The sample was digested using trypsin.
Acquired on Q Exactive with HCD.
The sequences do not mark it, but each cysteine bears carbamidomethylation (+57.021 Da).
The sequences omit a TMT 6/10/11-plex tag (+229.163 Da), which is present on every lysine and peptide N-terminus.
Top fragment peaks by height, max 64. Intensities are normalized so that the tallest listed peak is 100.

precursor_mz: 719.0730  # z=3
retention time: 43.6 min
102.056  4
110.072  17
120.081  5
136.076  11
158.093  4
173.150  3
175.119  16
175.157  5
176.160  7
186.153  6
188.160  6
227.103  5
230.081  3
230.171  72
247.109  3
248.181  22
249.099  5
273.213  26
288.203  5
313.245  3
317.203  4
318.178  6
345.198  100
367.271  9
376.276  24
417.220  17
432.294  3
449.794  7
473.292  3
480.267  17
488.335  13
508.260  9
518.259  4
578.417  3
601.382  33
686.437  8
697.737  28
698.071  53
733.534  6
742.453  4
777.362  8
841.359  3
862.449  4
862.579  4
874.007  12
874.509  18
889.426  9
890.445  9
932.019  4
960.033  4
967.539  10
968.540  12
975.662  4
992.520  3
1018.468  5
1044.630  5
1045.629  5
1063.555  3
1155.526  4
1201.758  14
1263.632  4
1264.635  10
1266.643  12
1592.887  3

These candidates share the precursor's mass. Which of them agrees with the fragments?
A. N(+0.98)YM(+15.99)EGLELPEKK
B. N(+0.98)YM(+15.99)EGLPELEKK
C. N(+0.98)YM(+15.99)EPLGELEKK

The answer is B. Number of matched b and y ions: 10 for A, 12 for B and 9 for C.

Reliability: very strong, 99%
Annotated peaks: 376.276 [y1] | 733.534 [y2] | 367.271 [y2^2] | 862.579 [y3] | 975.662 [y4] | 488.335 [y4^2] | 1201.758 [y6] | 601.382 [y6^2] | 686.437 [y8^2] | 345.198 [b1] | 508.260 [b2] | 841.359 [b5] | 777.362 [b5-CH4SO] | 890.445 [b6-CH4SO] | 317.203 [a1] | 480.267 [a2] | 697.737 [p-CH4SO^3] | 102.056 [immonium E] | 136.076 [immonium Y] | 230.171 [tag ion] | 698.071 [p-CH4SO^3 iso1]